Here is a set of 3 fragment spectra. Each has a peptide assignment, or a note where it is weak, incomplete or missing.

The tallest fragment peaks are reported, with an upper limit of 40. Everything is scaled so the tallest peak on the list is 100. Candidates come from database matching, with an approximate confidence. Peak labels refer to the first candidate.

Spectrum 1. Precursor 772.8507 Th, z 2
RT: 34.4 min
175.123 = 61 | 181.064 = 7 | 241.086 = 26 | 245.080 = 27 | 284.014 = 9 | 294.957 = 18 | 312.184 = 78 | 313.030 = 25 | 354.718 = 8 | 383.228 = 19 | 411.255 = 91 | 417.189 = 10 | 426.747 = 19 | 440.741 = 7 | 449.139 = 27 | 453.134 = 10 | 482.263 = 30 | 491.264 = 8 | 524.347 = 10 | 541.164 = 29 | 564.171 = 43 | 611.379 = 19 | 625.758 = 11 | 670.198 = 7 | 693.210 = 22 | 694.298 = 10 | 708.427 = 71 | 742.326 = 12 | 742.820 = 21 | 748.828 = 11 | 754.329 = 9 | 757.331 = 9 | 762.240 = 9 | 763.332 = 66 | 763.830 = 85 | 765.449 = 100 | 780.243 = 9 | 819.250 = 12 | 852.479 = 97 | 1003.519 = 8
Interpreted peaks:
175.123	y1+ +R
312.184	y2+ +H
411.255	y3+ +V
611.379	y5+ +SI
708.427	y6+ +P
354.718	y6++
765.449	y7+ +G
383.228	y7++
What it could be:
1. [Carbamyl]-QEYDEAGPSIVHR selected as M+1 (favoured, 70%)
2. [Carbamyl]-Q[Deamidated]EYDEAGPSIVHR (outside chance, 20%)
Observed mass: 1543.687 Da (M+1 peak)

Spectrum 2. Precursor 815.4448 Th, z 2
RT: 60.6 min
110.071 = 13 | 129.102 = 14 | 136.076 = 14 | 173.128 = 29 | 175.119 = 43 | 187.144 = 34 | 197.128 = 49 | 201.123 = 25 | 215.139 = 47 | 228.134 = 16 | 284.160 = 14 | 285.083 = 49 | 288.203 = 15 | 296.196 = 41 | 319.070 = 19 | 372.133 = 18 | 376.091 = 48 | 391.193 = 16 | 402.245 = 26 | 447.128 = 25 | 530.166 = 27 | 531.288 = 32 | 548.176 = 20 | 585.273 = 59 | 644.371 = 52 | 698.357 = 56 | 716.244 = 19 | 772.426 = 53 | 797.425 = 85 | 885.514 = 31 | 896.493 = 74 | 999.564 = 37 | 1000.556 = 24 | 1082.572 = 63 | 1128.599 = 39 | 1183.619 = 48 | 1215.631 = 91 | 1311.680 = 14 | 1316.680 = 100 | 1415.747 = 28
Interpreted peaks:
175.119	y1+ +R
288.203	y2+ +L
402.245	y3+ +N
531.288	y4+ +E
644.371	y5+ +L
772.426	y6+ +Q
885.514	y7+ +L
999.564	y8+ +N
1128.599	y9+ +Q[Deamidated]
1215.631	y10+ +S
1316.680	y11+ +T
1415.747	y12+ +V
215.139	b2+ +LT
197.128	b2-H2O+
296.196	b3-H2O+
1082.572	b10-NH3+
187.144	a2+
173.128	internal TV-CO
201.123	internal TV
228.134	internal NL
What it could be:
1. LTVTSQ[Deamidated]NLQLENLR (probable, 90%)
2. LTVTSQN[Deamidated]LQLENLR (outside chance, 10%)
Bonds covered: 12 of 13
Organism: Homo sapiens
Observed mass: 1628.875 Da

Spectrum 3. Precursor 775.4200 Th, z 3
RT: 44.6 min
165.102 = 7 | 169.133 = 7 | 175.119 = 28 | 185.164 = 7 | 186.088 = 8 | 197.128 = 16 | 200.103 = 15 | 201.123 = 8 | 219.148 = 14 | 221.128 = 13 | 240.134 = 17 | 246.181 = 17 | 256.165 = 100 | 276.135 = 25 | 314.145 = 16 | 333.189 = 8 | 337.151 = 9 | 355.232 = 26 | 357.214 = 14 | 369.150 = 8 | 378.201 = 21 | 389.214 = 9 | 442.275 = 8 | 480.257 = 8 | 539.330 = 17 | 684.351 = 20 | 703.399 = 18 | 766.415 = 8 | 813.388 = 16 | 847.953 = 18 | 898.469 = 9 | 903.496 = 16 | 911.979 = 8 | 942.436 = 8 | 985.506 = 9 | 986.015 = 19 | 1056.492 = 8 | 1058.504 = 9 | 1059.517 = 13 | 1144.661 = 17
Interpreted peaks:
246.181	y2+ +VK
703.399	y6+
1144.661	y10+
766.415	y14++
847.953	y15++ +Y
911.979	y16++ +Q
985.506	y17++ +F
256.165	b2+ +[Carbamyl]-IV
355.232	b3+ +V
357.214	y3-H2O+
986.015	y17++ M+1
What it could be:
1. [Carbamyl]-IVVFQYSDGKLQTVAEKEVK (probable, 90%)
Bonds covered: 8 of 19
Organism: Homo sapiens
Observed mass: 2323.238 Da

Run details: The sample was sourced from Homo sapiens. Peptides were generated by digestion with trypsin. Fragmentation: HCD.